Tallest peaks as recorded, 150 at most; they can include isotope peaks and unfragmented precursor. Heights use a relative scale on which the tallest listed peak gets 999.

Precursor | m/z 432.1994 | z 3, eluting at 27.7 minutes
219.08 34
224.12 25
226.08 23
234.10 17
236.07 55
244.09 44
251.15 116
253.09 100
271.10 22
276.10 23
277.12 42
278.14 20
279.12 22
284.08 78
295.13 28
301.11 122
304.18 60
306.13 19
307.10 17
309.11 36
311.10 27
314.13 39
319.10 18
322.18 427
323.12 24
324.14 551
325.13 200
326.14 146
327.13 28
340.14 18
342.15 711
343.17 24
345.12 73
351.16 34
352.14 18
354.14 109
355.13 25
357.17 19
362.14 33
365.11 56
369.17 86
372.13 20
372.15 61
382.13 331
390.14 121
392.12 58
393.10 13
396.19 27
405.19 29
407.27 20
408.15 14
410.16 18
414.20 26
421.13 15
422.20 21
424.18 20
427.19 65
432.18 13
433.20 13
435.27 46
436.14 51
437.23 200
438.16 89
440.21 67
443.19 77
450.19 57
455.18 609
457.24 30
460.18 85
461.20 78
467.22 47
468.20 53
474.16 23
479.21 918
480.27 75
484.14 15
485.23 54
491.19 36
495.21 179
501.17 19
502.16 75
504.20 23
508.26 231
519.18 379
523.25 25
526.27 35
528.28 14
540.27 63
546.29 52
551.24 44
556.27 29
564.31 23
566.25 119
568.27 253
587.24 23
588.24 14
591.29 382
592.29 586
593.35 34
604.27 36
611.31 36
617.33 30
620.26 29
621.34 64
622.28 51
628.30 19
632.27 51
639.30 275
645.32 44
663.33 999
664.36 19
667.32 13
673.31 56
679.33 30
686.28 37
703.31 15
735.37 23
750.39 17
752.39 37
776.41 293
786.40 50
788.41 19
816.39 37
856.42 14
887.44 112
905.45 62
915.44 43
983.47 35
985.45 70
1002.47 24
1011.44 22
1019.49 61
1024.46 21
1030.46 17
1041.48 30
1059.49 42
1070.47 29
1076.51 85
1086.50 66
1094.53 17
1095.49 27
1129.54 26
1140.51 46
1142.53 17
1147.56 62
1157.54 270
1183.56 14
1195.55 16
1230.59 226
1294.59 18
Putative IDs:
- M[Oxidation]AGNELAIHWH, 99%
PTMs: oxidation on M1; Calculated mass: 1293.5924 Da; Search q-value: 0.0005; Precursor neutral mass: 1293.576 Da; Order not shown by the fragments: W10-H11
Ion assignments: 219.08 is b2; 276.10 is b3; 301.11 is internal GNE; 322.18 is internal AIH; 324.14 is y2-H2O; 326.14 is b4-CH4SO; 342.15 is y2; 357.17 is internal NEL; 362.14 is a4; 372.13 is b4-H2O; 372.15 is internal AGNE; 390.14 is b4; 414.20 is internal GNEL; 435.27 is internal LAIH; 437.23 is internal IHW; 455.18 is b5-CH4SO; 461.20 is y3-H2O; 479.21 is y3; 491.19 is a5; 501.17 is b5-H2O; 502.16 is b5-NH3; 508.26 is internal AIHW; 519.18 is b5; 568.27 is b6-CH4SO; 592.29 is y4; 604.27 is a6; 632.27 is b6; 639.30 is b7-CH4SO; 663.33 is y5; 686.28 is b7-NH3; 703.31 is b7; 752.39 is b8-CH4SO; 776.41 is y6; 816.39 is b8; 887.44 is y7-H2O; 905.45 is y7; 1002.47 is y8-NH3; 1019.49 is y8; 1059.49 is y9-NH3; 1076.51 is y9; 1129.54 is y10-H2O; 1147.56 is y10; 1294.59 is precursor

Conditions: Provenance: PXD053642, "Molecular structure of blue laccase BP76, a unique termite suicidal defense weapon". Taxon: Neocapritermes taracua. Recorded for this sample: material: purified blue laccase BP76 protein; extract: LysC and trypsin digest. The enzyme used for digestion was trypsin. Which instrument? timsTOF SCP.